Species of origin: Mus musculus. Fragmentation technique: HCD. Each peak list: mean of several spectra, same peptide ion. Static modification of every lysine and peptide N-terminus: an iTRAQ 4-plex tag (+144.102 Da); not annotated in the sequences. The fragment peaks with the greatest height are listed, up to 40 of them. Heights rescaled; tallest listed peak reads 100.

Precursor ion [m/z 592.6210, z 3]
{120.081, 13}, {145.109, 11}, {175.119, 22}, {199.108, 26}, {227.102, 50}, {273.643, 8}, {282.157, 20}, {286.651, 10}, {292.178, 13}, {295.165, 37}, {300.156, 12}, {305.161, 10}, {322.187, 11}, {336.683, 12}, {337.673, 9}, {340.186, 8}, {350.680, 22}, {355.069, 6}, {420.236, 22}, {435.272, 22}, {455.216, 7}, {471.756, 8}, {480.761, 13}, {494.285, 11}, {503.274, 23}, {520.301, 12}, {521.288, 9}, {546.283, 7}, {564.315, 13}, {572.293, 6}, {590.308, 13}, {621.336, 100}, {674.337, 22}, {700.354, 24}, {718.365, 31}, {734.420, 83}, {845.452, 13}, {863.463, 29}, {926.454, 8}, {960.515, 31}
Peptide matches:
1. FQTS[Phospho]QPELGELFR (prob. 90%)
2. FQT[Phospho]SQPELGELFR (prob. 10%)
Modifications: phosphorylation on S4; Elemental formula: C74[13C]3H119N19[15N]O26P; Bonds covered: 11 of 12; From protein: PML-RARA-regulated adapter molecule 1 (Pram1, Q6BCL1); Residues: 14-26; Protein's organism: Mus musculus; Stretches of unproven order: S4-Q5
Peak assignments (top candidate): 120.081: Imm-F, 145.109: cleaved tag, 175.119: y1, 199.108: int. PE-CO, 227.102: int. PE, 292.178: b1, 300.156: int. ELG, 305.161: y2-NH3, 322.187: y2, 340.186: int. PEL, 420.236: b2, 435.272: y3, 471.756: y8-H2O^2, 480.761: y8^2, 503.274: b3-H2O, 521.288: b3, 564.315: y4, 590.308: b4-H3PO4, 621.336: y5, 718.365: b5-H3PO4, 734.420: y6, 845.452: y7-H2O, 863.463: y7, 960.515: y8